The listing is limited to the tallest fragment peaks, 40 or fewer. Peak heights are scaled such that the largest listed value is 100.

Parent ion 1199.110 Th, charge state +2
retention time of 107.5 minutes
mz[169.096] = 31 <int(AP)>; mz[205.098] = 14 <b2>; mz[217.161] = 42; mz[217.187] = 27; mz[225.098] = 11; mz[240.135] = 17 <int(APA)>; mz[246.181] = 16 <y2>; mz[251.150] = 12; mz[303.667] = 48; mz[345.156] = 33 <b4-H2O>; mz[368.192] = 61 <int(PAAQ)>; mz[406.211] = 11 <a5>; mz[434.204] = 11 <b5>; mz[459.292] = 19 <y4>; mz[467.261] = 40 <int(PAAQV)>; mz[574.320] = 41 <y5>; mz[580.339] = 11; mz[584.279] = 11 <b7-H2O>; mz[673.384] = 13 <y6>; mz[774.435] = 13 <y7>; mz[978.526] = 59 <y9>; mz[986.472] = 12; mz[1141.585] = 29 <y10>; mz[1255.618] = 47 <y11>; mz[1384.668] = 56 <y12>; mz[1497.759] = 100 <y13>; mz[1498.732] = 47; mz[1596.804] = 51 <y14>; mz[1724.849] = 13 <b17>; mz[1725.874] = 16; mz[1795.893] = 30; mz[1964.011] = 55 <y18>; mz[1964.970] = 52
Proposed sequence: FGASAPAAQVIENYGFTVDNVVK
Confidence: 0.99
Runners-up: none found
Intensity explained: 71% | From protein: Transketolase (tkt, Q8DW01) | Protein positions: 630-652 | Organism: Streptococcus mutans | Order not fixed by the main ion series: F1-G2, A3-A5, P6-Q9, G15-F16, N20-V21, V22-K23

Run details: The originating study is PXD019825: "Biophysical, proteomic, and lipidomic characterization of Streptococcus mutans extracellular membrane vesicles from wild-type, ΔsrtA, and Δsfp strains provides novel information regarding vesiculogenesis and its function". organism=Streptococcus mutans serotype C. Experimental condition: material: cytoplasmic membrane; medium: Terleckyj defined medium; genotype: wild type. Digest: trypsin. The instrument in this experiment was Q Exactive HF.